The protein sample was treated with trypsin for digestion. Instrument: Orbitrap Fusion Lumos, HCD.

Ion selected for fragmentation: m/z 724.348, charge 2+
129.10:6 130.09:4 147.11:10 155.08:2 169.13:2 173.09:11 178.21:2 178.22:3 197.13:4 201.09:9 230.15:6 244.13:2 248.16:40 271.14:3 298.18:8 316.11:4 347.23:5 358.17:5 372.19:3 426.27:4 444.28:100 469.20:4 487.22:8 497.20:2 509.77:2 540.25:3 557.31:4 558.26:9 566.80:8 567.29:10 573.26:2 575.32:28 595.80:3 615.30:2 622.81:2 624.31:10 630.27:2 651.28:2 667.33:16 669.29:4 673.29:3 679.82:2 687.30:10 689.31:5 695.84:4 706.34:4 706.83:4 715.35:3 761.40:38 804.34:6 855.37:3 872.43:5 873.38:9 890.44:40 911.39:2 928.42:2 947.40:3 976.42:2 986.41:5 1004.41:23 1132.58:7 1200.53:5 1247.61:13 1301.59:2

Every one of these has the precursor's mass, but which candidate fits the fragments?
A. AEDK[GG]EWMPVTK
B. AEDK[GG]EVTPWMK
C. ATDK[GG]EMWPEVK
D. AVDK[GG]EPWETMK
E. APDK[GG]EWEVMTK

Answer A: AEDK[GG]EWMPVTK. b and y ions matched to peaks: 19 for A, 12 for B, 4 for C, 2 for D and 4 for E.

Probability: 0.99
Fragment annotation:
129.10 y1-18
130.09 y1-17
147.11 y1
169.13 int. PV-28
173.09 a2
197.13 int. PV
201.09 b2
230.15 y2-18
248.16 y2
298.18 int. PVT
316.11 b3
347.23 y3
358.17 int. DK[GG]
372.19 int. K[GG]E
426.27 y4-18
444.28 y4
469.20 int. EDK[GG]-18
487.22 int. EDK[GG]
540.25 b4-18
557.31 y5-18
558.26 b4
566.80 y8^2+
567.29 y8^2+ M+1
575.32 y5
615.30 y9-18^2+
624.31 y9^2+
669.29 b5-18
673.29 int. DK[GG]EW
679.82 y10-18^2+
687.30 b5
689.31 int. K[GG]EWM
715.35 p-18^2+
761.40 y6
855.37 b6-18
872.43 y7-18
873.38 b6
890.44 y7
976.42 a7
986.41 b7-18
1004.41 b7
1132.58 y8
1200.53 b9
1247.61 y9
1301.59 b10